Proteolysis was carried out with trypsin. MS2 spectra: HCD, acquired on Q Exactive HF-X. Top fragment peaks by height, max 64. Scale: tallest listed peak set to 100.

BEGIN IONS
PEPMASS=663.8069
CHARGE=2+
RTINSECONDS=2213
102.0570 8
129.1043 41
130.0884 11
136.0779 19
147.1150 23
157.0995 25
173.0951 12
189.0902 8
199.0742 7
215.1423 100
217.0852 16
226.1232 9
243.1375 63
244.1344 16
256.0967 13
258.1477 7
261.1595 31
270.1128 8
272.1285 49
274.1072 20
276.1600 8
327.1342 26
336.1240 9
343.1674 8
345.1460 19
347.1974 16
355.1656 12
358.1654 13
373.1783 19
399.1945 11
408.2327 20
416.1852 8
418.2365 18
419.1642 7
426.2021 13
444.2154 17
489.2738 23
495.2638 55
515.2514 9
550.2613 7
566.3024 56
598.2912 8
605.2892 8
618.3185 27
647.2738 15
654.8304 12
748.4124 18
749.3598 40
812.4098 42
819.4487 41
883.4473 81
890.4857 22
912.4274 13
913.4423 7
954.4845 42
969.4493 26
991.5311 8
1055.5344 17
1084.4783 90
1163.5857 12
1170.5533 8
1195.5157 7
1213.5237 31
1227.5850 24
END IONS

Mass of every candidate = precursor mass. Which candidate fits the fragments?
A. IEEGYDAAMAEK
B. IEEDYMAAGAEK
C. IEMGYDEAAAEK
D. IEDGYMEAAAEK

Option: D; peptide: IEDGYMEAAAEK. The matched b and y ions number 6 for A, 6 for B, 9 for C and 13 for D.

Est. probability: 0.99
Annotated peaks: 215.14 is a2, 1084.48 is y10, 243.14 is b2, 272.13 is int(EAA), 129.10 is y1-H2O, 749.36 is y7, 1213.52 is y11, 618.32 is y6, 969.45 is y9, 489.27 is y5, 147.12 is y1, 136.08 is immonium Y, 418.24 is y4, 347.20 is y3, 358.17 is b3, 912.43 is y8, 130.09 is y1-NH3, 336.12 is int(DGY), 343.17 is int(EAAA), 276.16 is y2, 102.06 is immonium E, 1195.52 is y11-H2O, 258.15 is y2-H2O